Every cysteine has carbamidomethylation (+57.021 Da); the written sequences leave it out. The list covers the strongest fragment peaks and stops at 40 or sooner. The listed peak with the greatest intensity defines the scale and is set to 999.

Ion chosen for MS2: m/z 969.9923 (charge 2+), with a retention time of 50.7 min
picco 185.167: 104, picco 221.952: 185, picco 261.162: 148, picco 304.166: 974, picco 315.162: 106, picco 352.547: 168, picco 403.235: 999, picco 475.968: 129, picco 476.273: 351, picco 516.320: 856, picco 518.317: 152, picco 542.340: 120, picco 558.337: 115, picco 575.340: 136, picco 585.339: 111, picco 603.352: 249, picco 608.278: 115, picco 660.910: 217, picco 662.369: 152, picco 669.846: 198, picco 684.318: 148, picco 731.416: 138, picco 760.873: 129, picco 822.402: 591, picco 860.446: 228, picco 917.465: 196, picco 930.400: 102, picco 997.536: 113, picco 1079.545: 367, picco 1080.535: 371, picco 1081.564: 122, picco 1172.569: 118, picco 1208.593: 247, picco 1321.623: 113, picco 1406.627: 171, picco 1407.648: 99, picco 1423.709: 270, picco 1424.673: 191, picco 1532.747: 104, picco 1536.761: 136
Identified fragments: 476.273 [y4]; 575.340 [y5 +V]; 662.369 [y6 +S]; 822.402 [y7 +C]; 1079.545 [y10 +GSL]; 1208.593 [y11 +E]; 1536.761 [y14 +LSQ]; 304.166 [b2 +[Carbamyl]-FI]; 403.235 [b3 +V]; 516.320 [b4 +L]; 603.352 [b5 +S]; 731.416 [b6 +Q]; 860.446 [b7 +E]; 917.465 [b8 +G]; 585.339 [b5-H2O]; 1532.747 [b14-H2O]
Peptide call: [Carbamyl]-FIVLSQEGSLCSVSIEK
Chance of being right: 90%
Mods: carbamylation on the N-terminus | Precursor error: -3.5 ppm | Backbone bonds with an ion: 11 of 16 | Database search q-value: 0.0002 | Measured neutral mass: 1937.970 Da | Order not shown by the fragments: F1-I2, S9-L10, S14-K17

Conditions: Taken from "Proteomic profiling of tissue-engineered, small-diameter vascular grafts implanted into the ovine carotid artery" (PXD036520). The biological source of the sample is Ovis aries. The peptides come from proteins digested with trypsin. MS instrument: timsTOF Pro.